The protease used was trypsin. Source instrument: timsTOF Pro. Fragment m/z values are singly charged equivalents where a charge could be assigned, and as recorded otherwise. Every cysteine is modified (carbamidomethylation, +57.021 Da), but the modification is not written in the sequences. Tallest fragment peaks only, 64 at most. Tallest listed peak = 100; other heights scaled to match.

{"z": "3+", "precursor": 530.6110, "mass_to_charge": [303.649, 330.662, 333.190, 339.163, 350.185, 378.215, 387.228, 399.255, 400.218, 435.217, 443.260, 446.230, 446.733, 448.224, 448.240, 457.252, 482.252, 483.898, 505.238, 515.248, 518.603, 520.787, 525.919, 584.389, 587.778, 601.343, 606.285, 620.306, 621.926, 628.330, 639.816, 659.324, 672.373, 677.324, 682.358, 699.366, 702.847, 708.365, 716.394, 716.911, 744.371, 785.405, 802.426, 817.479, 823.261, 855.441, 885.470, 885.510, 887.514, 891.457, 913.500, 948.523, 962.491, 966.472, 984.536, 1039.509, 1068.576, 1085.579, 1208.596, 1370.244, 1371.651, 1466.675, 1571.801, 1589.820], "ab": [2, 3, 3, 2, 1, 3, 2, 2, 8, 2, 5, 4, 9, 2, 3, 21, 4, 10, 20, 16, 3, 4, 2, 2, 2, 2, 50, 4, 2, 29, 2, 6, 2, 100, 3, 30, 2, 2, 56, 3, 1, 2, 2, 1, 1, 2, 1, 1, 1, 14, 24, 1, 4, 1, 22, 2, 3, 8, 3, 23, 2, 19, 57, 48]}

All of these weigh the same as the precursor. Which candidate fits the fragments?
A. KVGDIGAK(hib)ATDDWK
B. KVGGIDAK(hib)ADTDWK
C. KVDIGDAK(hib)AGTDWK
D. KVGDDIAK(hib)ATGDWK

Choice D, KVGDDIAK(hib)ATGDWK.

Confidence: 0.90
Fragment assignments: {"303.65": "y5++", "333.19": "y2", "339.16": "y6++", "350.19": "b7++", "400.22": "b4", "446.23": "y7++", "448.22": "y3", "448.24": "b8-H2O++", "457.25": "b8++", "505.24": "y4", "515.25": "b5", "606.29": "y5", "620.31": "b12-H2O++", "628.33": "b6", "659.32": "y6-H2O", "677.32": "y6", "699.37": "b7", "891.46": "y7", "913.50": "b8", "962.49": "y8", "984.54": "b9", "1085.58": "b10", "1589.82": "prec"}